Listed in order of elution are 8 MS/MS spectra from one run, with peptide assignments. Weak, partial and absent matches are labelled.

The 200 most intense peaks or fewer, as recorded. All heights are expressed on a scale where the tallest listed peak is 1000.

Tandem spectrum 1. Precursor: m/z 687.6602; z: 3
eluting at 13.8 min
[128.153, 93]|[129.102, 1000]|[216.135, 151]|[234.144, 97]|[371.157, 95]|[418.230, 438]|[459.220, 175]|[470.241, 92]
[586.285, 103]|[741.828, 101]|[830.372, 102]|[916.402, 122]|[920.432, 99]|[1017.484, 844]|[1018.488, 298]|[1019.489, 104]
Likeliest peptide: KSDGAPASDSKPGSSEAAPSSK (probable, 90%)
Calculated mass: 2059.9658 Da | Mass error: -3.4 ppm | Cleavage: one end was not made by the enzyme | Stretches of unproven order: K1-S2, D3-A5, P6-S10, G13-A18, P19-S20, S21-K22
Fragment annotation: 129.102 y1-H2O+, 216.135 b2+, 234.144 y2+, 371.157 b4-NH3+, 418.230 y4+, 459.220 b5+, 586.285 internal-PASDSK, 916.402 b10+, 920.432 y10+, 1017.484 y11+, 1018.488 y11+ iso1, 1019.489 y11+ iso2

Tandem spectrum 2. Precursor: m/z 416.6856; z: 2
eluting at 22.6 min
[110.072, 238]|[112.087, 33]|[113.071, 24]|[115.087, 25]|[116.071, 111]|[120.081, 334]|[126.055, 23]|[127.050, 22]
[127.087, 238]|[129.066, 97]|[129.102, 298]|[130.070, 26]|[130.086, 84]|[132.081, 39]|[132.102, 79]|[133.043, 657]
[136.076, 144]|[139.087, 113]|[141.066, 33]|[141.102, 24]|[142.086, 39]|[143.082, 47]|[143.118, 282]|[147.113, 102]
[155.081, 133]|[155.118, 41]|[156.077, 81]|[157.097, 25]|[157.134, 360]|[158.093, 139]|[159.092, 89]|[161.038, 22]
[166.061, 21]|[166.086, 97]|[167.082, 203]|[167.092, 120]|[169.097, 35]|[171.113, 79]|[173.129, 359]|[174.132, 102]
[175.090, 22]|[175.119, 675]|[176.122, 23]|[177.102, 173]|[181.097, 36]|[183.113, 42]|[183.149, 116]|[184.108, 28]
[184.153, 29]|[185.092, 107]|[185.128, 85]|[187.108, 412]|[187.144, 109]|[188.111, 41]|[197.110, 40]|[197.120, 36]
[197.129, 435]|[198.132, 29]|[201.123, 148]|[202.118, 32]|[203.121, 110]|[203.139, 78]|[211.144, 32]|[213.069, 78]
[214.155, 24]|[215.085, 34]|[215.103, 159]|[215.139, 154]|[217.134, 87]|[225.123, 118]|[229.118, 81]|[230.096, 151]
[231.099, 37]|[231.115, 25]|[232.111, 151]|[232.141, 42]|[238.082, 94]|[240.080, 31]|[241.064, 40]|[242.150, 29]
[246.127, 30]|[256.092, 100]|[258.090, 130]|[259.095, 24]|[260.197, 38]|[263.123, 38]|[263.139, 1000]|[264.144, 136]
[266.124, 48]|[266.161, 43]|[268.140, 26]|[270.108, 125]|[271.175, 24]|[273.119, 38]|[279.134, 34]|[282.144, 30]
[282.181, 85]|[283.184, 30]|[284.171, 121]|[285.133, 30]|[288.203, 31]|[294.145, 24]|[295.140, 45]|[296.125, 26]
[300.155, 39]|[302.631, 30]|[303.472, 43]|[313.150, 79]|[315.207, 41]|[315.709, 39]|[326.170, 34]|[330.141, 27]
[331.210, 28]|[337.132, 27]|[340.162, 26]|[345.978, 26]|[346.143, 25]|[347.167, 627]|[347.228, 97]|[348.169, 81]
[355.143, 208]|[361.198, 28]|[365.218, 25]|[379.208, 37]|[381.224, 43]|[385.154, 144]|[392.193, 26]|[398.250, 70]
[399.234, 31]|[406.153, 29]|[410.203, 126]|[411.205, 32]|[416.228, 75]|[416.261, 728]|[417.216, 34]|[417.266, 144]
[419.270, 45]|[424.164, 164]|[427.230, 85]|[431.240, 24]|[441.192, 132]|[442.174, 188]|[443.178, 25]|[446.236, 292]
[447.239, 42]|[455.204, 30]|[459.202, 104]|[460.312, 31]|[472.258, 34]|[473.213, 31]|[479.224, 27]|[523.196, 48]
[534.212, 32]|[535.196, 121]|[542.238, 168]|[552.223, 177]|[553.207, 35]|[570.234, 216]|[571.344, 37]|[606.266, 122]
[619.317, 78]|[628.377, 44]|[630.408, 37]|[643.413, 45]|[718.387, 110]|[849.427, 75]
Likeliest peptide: C[+57.0215]PPSQPF (probable, 95%)
Calculated mass: 831.3585 Da | Mass error: -2.3 ppm | Cleavage: one end was not made by the enzyme | Stretches of unproven order: C1-P2
Fragment annotation: 120.081 F immonium, 133.043 a1+, 166.086 y1+, 230.096 a2+, 231.099 a2+ iso1, 240.080 b2-H2O+, 258.090 b2+, 259.095 b2+ iso1, 263.139 y2+, 264.144 y2+ iso1, 282.144 internal-PPS, 295.140 internal-PSQ-H2O, 313.150 internal-PSQ, 337.132 b3-H2O+, 355.143 b3+, 410.203 internal-PPSQ, 411.205 internal-PPSQ iso1, 424.164 b4-H2O+, 442.174 b4+, 443.178 b4+ iso1, 542.238 a5+, 552.223 b5-H2O+, 553.207 b5-NH3+, 570.234 b5+

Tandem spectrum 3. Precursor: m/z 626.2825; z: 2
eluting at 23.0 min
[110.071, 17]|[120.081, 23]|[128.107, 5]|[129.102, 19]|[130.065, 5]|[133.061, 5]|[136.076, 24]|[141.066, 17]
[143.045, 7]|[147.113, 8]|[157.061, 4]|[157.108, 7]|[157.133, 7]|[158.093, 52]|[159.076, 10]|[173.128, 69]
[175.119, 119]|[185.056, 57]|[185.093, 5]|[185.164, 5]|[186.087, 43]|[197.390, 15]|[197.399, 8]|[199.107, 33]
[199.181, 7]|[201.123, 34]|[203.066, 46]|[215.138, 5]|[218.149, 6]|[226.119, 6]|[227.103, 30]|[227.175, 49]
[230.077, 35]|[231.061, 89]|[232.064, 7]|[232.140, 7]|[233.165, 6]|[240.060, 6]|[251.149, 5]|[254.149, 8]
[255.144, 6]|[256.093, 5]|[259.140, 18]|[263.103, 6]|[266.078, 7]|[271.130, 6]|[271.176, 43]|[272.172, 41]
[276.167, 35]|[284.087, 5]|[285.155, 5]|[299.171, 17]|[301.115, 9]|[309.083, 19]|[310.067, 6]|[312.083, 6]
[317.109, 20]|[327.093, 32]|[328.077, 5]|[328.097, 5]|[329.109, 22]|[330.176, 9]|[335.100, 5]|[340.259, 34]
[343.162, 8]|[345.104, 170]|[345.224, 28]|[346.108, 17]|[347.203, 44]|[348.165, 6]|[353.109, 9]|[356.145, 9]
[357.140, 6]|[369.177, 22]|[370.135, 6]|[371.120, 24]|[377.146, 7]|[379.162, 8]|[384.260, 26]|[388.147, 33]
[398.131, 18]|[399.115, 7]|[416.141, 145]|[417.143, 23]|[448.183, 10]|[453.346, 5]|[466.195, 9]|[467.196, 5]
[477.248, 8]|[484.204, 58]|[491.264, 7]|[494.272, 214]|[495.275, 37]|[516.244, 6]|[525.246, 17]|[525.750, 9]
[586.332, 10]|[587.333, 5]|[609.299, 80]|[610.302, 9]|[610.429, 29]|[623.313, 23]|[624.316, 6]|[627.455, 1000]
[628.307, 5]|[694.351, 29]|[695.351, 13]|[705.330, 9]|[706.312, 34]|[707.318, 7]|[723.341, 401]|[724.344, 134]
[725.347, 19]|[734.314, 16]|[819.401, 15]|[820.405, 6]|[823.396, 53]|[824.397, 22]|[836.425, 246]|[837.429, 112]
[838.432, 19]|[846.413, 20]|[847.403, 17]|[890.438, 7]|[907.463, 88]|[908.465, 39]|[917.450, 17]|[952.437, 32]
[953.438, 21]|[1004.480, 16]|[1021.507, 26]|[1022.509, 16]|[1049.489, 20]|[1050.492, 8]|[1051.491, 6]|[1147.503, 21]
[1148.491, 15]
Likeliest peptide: DDNAINDFATR (confident, 99%)
Calculated mass: 1250.5527 Da | Mass error: -1.8 ppm | Cleavage: one end was not made by the enzyme | Stretches of unproven order: none
Fragment annotation: 120.081 F immonium, 157.108 y1-H2O+, 158.093 y1-NH3+, 175.119 y1+, 186.087 internal-NA, 203.066 a2+, 230.077 internal-DN, 231.061 b2+, 232.064 b2+ iso1, 259.140 y2-NH3+, 263.103 internal-DF, 276.167 y2+, 299.171 internal-NAI, 301.115 internal-DNA, 317.109 a3+, 327.093 b3-H2O+, 328.077 b3-NH3+, 328.097 b3-H2O+ iso1, 330.176 y3-NH3+, 343.162 internal-IND, 345.104 b3+, 346.108 b3+ iso1, 347.203 y3+, 377.146 internal-NDF, 388.147 a4+, 398.131 b4-H2O+, 399.115 b4-NH3+, 416.141 b4+, 417.143 b4+ iso1, 448.183 internal-NDFA, 477.248 y4-NH3+, 494.272 y4+, 495.275 y4+ iso1, 609.299 y5+, 610.302 y5+ iso1, 705.330 y6-H2O+, 706.312 y6-NH3+, 707.318 y6-NH3+ iso1, 723.341 y6+, 724.344 y6+ iso1, 725.347 y6+ iso2, 819.401 y7-NH3+, 820.405 y7-NH3+ iso1, 836.425 y7+, 837.429 y7+ iso1, 838.432 y7+ iso2, 890.438 y8-NH3+, 907.463 y8+, 908.465 y8+ iso1, 1004.480 y9-NH3+, 1021.507 y9+, 1022.509 y9+ iso1

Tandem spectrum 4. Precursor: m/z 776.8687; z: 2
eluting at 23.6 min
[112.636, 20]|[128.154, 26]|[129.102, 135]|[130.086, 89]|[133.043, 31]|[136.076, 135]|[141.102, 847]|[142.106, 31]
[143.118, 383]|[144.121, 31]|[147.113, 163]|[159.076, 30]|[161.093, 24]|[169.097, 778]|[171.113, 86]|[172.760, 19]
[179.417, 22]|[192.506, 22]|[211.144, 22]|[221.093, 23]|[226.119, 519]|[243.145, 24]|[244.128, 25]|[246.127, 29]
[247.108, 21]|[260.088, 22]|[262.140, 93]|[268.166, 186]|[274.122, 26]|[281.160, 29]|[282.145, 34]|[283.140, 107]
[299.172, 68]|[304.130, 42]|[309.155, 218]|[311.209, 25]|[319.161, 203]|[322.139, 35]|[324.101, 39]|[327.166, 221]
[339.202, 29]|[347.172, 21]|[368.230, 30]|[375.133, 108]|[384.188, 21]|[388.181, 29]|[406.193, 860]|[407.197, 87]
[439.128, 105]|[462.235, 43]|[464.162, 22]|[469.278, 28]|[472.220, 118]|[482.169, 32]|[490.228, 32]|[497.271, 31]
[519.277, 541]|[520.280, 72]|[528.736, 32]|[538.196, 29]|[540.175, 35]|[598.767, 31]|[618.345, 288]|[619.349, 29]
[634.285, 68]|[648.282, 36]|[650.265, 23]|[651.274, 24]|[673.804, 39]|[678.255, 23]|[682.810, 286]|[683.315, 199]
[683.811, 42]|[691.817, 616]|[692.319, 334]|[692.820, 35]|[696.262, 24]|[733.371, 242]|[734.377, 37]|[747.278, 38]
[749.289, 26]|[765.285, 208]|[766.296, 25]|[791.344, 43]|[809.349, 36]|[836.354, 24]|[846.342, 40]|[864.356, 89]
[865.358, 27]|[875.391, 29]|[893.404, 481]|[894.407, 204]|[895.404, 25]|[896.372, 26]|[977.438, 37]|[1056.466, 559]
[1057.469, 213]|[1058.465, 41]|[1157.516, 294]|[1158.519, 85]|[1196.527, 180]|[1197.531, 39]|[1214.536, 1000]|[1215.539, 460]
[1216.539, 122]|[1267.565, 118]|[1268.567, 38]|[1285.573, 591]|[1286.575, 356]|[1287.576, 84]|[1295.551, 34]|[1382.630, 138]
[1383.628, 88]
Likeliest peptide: GLPAGTYC[+57.0215]DVISGDK (confident, 99%)
Calculated mass: 1551.7239 Da | Mass error: -0.7 ppm | Cleavage: one end was not made by the enzyme | Stretches of unproven order: G1-L2
Fragment annotation: 129.102 y1-H2O+, 130.086 y1-NH3+, 133.043 C(cam) immonium, 136.076 Y immonium, 141.102 internal-PA-CO, 142.106 internal-PA-CO iso1, 143.118 a2+, 144.121 a2+ iso1, 147.113 y1+, 159.076 internal-GT, 169.097 internal-PA, 171.113 b2+, 211.144 internal-LP, 226.119 internal-PAG, 244.128 y2-H2O+, 260.088 internal-SGD, 262.140 y2+, 268.166 b3+, 304.130 internal-GTY-H2O, 311.209 a4+, 319.161 y3+, 322.139 internal-GTY, 324.101 internal-YC[+57.0215], 327.166 internal-PAGT, 339.202 b4+, 375.133 internal-C[+57.0215]DV, 388.181 y4-H2O+, 406.193 y4+, 407.197 y4+ iso1, 439.128 internal-YC[+57.0215]D, 469.278 a6+, 482.169 internal-GTYC[+57.0215], 490.228 internal-PAGTY, 497.271 b6+, 519.277 y5+, 520.280 y5+ iso1, 528.736 y9++, 538.196 internal-YC[+57.0215]DV, 540.175 internal-TYC[+57.0215]D, 598.767 y11-H2O++, 618.345 y6+, 619.349 y6+ iso1, 634.285 y12-H2O++, 650.265 internal-PAGTYC[+57.0215], 682.810 y13-H2O++, 683.315 y13-H2O++ iso1, 683.811 y13-H2O++ iso2, 691.817 y13++, 692.319 y13++ iso1, 692.820 y13++ iso2, 733.371 y7+, 734.377 y7+ iso1, 875.391 y8-H2O+, 893.404 y8+, 894.407 y8+ iso1, 895.404 y8+ iso2, 1056.466 y9+, 1057.469 y9+ iso1, 1058.465 y9+ iso2, 1157.516 y10+, 1158.519 y10+ iso1, 1196.527 y11-H2O+, 1197.531 y11-H2O+ iso1, 1214.536 y11+, 1215.539 y11+ iso1, 1216.539 y11+ iso2, 1267.565 y12-H2O+, 1268.567 y12-H2O+ iso1, 1285.573 y12+, 1286.575 y12+ iso1, 1287.576 y12+ iso2, 1382.630 y13+, 1383.628 y13+ iso1

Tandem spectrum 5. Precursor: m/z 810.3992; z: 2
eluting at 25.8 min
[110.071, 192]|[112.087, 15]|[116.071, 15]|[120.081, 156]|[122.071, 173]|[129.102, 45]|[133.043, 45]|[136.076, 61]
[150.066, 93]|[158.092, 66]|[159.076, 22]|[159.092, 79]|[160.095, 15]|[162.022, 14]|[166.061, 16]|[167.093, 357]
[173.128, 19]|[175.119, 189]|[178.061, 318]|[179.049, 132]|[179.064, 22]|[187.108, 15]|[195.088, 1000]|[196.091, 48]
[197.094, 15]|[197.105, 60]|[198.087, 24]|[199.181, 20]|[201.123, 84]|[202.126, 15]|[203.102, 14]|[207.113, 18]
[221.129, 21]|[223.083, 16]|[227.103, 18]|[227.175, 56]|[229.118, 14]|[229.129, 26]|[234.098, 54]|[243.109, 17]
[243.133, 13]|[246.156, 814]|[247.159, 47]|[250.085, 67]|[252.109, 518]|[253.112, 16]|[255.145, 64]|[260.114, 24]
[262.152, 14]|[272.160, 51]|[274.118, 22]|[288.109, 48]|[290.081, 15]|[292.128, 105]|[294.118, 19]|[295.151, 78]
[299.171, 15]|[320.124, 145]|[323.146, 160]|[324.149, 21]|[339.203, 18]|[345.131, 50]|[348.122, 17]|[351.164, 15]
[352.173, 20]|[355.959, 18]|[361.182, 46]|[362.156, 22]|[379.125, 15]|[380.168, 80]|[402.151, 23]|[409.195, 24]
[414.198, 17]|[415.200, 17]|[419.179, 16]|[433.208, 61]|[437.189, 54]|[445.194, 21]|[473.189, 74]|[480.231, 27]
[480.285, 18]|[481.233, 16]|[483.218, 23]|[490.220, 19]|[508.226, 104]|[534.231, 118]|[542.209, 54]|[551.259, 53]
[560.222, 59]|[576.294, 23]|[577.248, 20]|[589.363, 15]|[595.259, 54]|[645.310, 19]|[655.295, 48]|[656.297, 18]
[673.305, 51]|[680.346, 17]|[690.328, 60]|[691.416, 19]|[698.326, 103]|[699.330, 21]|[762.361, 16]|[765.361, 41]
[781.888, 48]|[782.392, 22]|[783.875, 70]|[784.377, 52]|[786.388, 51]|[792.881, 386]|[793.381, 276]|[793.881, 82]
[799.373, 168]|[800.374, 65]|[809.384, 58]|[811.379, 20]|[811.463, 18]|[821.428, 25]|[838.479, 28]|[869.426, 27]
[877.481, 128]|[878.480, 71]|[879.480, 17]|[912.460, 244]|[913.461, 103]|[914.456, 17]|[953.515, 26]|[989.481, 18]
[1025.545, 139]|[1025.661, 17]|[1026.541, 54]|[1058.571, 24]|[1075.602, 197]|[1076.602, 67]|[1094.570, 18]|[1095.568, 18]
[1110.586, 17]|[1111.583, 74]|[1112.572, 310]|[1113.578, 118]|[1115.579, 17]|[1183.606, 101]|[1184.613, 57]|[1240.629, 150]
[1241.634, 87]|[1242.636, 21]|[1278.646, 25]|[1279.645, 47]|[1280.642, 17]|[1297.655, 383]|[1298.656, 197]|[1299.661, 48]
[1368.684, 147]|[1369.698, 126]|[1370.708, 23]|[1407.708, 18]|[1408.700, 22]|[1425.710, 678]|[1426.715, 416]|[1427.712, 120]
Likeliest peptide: GHGAGGASILTFW[+3.9949]DAR (probable, 90%)
Calculated mass: 1618.7852 Da | Mass error: -0.8 ppm | Stretches of unproven order: none
Fragment annotation: 110.071 H immonium, 112.087 R-NH3 immonium, 120.081 F immonium, 158.092 y1-NH3+, 159.076 internal-AS, 159.092 W immonium, 160.095 W immonium iso1, 167.093 a2+, 173.128 internal-SI-CO, 175.119 y1+, 195.088 b2+, 196.091 b2+ iso1, 197.094 b2+ iso2, 199.181 internal-IL-CO, 201.123 internal-SI, 202.126 internal-SI iso1, 227.175 internal-IL, 229.129 y2-NH3+, 234.098 b3-H2O+, 243.109 internal-GAGG, 246.156 y2+, 247.159 y2+ iso1, 252.109 b3+, 253.112 b3+ iso1, 272.160 internal-ASI, 295.151 a4+, 323.146 b4+, 324.149 b4+ iso1, 352.173 a5+, 361.182 y3+, 362.156 b5-H2O+, 380.168 b5+, 409.195 a6+, 419.179 b6-H2O+, 437.189 b6+, 480.231 a7+, 481.233 a7+ iso1, 490.220 b7-H2O+, 508.226 b7+, 534.231 y4-NH3+, 551.259 y4+, 577.248 b8-H2O+, 595.259 b8+, 690.328 b9-H2O+, 698.326 y5+, 699.330 y5+ iso1, 781.888 y15++, 782.392 y15++ iso1, 799.373 y6+, 800.374 y6+ iso1, 821.428 b10+, 912.460 y7+, 913.461 y7+ iso1, 1025.545 y8+, 1026.541 y8+ iso1, 1094.570 y9-H2O+, 1095.568 y9-H2O+ iso1, 1112.572 y9+, 1113.578 y9+ iso1, 1183.606 y10+, 1184.613 y10+ iso1, 1240.629 y11+, 1241.634 y11+ iso1, 1242.636 y11+ iso2, 1279.645 y12-H2O+, 1280.642 y12-H2O+ iso1, 1297.655 y12+, 1298.656 y12+ iso1, 1299.661 y12+ iso2, 1368.684 y13+, 1369.698 y13+ iso1, 1370.708 y13+ iso2, 1407.708 y14-H2O+, 1408.700 y14-H2O+ iso1, 1425.710 y14+, 1426.715 y14+ iso1, 1427.712 y14+ iso2

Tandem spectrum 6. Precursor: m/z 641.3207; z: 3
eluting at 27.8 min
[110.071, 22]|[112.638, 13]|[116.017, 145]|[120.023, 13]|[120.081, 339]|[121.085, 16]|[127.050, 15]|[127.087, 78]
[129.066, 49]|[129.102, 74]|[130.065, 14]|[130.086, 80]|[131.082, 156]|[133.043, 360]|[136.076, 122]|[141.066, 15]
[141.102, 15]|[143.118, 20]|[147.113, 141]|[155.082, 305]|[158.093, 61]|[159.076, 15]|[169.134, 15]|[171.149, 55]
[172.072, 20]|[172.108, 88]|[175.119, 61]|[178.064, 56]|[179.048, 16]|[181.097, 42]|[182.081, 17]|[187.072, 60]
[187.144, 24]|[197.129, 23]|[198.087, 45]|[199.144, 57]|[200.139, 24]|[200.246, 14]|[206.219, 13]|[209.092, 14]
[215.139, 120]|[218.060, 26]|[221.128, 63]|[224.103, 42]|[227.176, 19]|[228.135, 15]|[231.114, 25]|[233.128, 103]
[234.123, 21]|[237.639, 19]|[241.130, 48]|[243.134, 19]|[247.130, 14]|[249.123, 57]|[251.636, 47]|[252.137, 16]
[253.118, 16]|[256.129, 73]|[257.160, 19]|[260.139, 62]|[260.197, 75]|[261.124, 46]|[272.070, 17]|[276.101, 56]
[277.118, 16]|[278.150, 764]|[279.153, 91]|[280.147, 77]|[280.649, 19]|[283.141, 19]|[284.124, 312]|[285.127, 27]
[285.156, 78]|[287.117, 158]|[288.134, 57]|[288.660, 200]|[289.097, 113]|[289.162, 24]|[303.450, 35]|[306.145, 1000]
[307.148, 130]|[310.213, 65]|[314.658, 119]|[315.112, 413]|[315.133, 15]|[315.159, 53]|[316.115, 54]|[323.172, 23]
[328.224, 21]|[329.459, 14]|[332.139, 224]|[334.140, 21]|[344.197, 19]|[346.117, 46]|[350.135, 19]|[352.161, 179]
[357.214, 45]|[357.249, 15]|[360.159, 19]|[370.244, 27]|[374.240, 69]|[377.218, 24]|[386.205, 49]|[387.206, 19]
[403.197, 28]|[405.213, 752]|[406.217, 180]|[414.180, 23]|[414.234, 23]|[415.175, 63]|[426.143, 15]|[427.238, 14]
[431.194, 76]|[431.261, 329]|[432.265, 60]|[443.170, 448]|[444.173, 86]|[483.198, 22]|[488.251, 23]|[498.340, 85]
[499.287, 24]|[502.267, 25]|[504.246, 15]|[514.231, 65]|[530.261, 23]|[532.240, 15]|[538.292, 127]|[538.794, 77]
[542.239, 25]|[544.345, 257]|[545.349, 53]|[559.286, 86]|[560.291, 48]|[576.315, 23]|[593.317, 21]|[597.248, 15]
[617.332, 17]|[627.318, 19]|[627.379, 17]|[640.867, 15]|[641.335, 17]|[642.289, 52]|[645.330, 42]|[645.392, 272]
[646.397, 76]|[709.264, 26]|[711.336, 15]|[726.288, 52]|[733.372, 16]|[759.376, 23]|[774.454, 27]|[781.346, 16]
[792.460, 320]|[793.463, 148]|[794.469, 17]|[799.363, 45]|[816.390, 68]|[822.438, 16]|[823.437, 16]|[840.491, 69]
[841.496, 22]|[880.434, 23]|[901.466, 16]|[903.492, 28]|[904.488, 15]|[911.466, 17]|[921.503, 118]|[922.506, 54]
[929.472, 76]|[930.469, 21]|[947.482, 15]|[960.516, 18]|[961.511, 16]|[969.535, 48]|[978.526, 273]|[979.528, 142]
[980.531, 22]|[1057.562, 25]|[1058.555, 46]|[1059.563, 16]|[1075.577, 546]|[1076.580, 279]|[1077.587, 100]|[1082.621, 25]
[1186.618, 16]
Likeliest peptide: [+57.0215]-TFVPGC[+57.0215]QPGEFTLGNIK (likely, 75%)
Fragment annotation: 120.081 F immonium, 121.085 F immonium iso1, 127.087 internal-PG-CO, 129.102 y1-H2O+, 130.086 y1-NH3+, 131.082 a1+, 133.043 C(cam) immonium, 147.113 y1+, 155.082 internal-PG, 159.076 b1+, 169.134 internal-VP-CO, 172.072 internal-GN, 187.072 internal-GE, 187.144 internal-TL-CO, 197.129 internal-VP, 200.139 internal-NI-CO, 215.139 internal-TL, 218.060 internal-GC[+57.0215], 221.128 internal-FT-CO, 228.135 internal-NI, 231.114 internal-FT-H2O, 249.123 internal-FT, 260.197 y2+, 277.118 internal-EF, 278.150 a2+, 279.153 a2+ iso1, 283.141 internal-QPG, 284.124 internal-PGE, 285.127 internal-PGE iso1, 285.156 internal-LGN, 288.134 b2-H2O+, 289.097 internal-C[+57.0215]Q, 306.145 b2+, 307.148 b2+ iso1, 315.112 internal-PGC[+57.0215], 316.115 internal-PGC[+57.0215] iso1, 334.140 internal-GEF, 344.197 internal-FVP, 346.117 internal-GC[+57.0215]Q, 357.214 y3-NH3+, 374.240 y3+, 377.218 a3+, 386.205 internal-TLGN, 387.206 internal-TLGN iso1, 405.213 b3+, 406.217 b3+ iso1, 414.180 internal-VPGC[+57.0215], 414.234 y4-NH3+, 431.194 internal-PGEF, 431.261 y4+, 432.265 y4+ iso1, 443.170 internal-PGC[+57.0215]Q, 444.173 internal-PGC[+57.0215]Q iso1, 502.267 b4+, 532.240 internal-PGEFT, 538.292 y10++, 538.794 y10++ iso1, 544.345 y5+, 545.349 y5+ iso1, 559.286 b5+, 560.291 b5+ iso1, 593.317 y11-H2O++, 597.248 internal-PGC[+57.0215]QPG, 627.379 y6-H2O+, 645.392 y6+, 646.397 y6+ iso1, 759.376 y14++, 774.454 y7-H2O+, 792.460 y7+, 793.463 y7+ iso1, 794.469 y7+ iso2, 903.492 y8-H2O+, 904.488 y8-H2O+ iso1, 921.503 y8+, 922.506 y8+ iso1, 960.516 y9-H2O+, 961.511 y9-H2O+ iso1, 978.526 y9+, 979.528 y9+ iso1, 980.531 y9+ iso2, 1057.562 y10-H2O+, 1058.555 y10-NH3+, 1059.563 y10-NH3+ iso1, 1075.577 y10+, 1076.580 y10+ iso1, 1077.587 y10+ iso2, 1186.618 y11-NH3+

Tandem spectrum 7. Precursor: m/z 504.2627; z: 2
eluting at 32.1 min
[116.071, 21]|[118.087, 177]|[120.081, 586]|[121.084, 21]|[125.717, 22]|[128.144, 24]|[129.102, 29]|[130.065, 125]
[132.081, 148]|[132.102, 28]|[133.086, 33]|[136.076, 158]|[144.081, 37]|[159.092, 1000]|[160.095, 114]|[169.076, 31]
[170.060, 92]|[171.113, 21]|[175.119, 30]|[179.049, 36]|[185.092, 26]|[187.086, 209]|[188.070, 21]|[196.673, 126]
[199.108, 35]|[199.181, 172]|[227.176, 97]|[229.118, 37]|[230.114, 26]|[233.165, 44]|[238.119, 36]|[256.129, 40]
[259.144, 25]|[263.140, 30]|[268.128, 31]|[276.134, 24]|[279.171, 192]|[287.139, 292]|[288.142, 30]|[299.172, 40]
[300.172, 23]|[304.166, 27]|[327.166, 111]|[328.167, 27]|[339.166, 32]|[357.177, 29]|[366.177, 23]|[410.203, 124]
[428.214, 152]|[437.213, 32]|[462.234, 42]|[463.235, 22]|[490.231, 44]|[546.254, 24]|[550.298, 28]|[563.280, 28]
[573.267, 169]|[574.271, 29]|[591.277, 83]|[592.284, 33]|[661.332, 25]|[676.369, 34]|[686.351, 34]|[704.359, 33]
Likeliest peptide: TPSAAYLWV (confident, 99%)
Calculated mass: 1006.5124 Da | Mass error: -1.5 ppm | Cleavage: one end was not made by the enzyme | Stretches of unproven order: T1-P2, S3-A4
Fragment annotation: 118.087 y1+, 136.076 Y immonium, 159.092 W immonium, 160.095 W immonium iso1, 171.113 a2+, 185.092 internal-PS, 199.108 b2+, 230.114 internal-SAA, 238.119 internal-PSA-H2O, 256.129 internal-PSA, 268.128 b3-H2O+, 300.172 internal-LW, 304.166 y2+, 327.166 internal-PSAA, 328.167 internal-PSAA iso1, 339.166 b4-H2O+, 357.177 b4+, 410.203 b5-H2O+, 428.214 b5+, 463.235 internal-YLW, 490.231 internal-PSAAY, 563.280 a6+, 573.267 b6-H2O+, 574.271 b6-H2O+ iso1, 591.277 b6+, 592.284 b6+ iso1, 676.369 a7+, 686.351 b7-H2O+, 704.359 b7+

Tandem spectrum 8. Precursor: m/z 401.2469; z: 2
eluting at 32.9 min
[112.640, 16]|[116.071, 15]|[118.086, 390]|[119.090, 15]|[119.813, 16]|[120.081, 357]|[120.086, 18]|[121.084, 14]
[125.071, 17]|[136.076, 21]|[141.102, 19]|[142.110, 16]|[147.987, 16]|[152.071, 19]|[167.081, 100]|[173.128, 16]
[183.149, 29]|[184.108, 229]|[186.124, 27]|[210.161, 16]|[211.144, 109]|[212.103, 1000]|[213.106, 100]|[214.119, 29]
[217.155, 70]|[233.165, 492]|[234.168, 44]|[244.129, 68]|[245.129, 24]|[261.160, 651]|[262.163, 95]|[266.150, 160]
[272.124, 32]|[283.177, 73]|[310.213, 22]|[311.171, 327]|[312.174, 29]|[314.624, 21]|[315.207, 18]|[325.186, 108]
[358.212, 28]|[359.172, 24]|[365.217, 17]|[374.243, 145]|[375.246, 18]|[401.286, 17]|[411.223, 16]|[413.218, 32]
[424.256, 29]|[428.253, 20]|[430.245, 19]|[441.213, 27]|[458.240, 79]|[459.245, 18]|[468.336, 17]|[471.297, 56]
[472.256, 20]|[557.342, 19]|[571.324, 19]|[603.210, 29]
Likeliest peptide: FIIPNVV (probable, 90%)
Calculated mass: 800.4796 Da | Mass error: -0.5 ppm | Cleavage: one end was not made by the enzyme | Stretches of unproven order: F1-I2
Fragment annotation: 118.086 y1+, 119.090 y1+ iso1, 120.081 F immonium, 121.084 F immonium iso1, 183.149 internal-IP-CO, 184.108 internal-PN-CO, 186.124 internal-NV-CO, 211.144 internal-IP, 212.103 internal-PN, 213.106 internal-PN iso1, 214.119 internal-NV, 217.155 y2+, 233.165 a2+, 234.168 a2+ iso1, 261.160 b2+, 262.163 b2+ iso1, 311.171 internal-PNV, 312.174 internal-PNV iso1, 325.186 internal-IPN, 374.243 b3+, 375.246 b3+ iso1, 411.223 y4-NH3+, 424.256 internal-IPNV, 428.253 y4+, 471.297 b4+

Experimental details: The origin of the sample is Homo sapiens. The study asks whether elexacaftor/tezacaftor/ivacaftor (ETI) modulator therapy shifts the cystic fibrosis sputum proteome toward health. Sputum from people with cystic fibrosis was sampled before and after starting ETI and compared with sputum from healthy volunteers and with repeat samples from patients not eligible for ETI, using label-free proteomics. Sample details: material: sputum. The digest was prepared with trypsin. Instrument | Q Exactive HF.